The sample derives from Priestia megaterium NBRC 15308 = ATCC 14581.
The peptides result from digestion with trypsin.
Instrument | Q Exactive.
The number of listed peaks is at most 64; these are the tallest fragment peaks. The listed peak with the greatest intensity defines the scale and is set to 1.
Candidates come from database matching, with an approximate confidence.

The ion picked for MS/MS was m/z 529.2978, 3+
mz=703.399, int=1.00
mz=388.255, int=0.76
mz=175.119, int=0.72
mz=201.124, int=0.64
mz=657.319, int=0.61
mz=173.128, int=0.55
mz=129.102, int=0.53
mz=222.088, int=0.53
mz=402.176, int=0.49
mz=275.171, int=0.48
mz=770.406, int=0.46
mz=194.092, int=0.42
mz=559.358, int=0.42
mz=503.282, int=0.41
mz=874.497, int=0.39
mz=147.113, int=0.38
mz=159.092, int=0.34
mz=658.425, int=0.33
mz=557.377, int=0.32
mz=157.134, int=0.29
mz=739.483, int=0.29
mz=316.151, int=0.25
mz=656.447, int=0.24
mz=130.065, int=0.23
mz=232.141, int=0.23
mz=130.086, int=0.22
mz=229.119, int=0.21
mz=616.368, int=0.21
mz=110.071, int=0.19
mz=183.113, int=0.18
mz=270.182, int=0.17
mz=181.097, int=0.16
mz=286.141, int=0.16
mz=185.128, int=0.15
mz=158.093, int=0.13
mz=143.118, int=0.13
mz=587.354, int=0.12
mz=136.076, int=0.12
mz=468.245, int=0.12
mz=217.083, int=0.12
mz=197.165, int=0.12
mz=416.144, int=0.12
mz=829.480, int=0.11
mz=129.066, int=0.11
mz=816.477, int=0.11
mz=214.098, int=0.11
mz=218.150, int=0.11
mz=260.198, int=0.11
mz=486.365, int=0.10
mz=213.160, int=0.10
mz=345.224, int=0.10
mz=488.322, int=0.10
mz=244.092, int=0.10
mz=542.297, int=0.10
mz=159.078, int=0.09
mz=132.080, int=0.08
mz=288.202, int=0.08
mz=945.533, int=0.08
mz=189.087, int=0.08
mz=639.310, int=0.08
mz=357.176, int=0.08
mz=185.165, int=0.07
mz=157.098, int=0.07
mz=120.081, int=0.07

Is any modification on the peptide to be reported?
Nope.

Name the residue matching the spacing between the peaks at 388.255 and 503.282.
Gap 115.027: aspartate (D), residue mass 115.027.

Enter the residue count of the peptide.
A total of 15 residues.

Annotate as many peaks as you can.
129.102 [y1-H2O+]; 130.086 [y1-NH3+]; 147.113 [y1+]; 201.124 [y2-NH3+]; 218.150 [y2+]; 275.171 [y3+]; 286.141 [int GDI]; 316.151 [int SLD]; 357.176 [int LNE]; 388.255 [y4+]; 416.144 [int NEGD]; 468.245 [b4-NH3+]; 503.282 [y5+]; 542.297 [b5+]; 616.368 [y6+]; 639.310 [b6-H2O+]; 657.319 [b6+]; 703.399 [y7+]; 770.406 [b7+]; 816.477 [y8+]

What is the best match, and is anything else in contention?
KLNEGDIISLDIGAK
Match probability: 99%
Other candidates: none close

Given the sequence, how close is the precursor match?
Calc. m/z 529.2980, error -0.5 ppm.

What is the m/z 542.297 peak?
That's b5+ at m/z 542.297, in other words the first 5 residues (KLNEG), charge 1+.

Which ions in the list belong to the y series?
y1, y2, y3, y4, y5, y6, y7 and y8.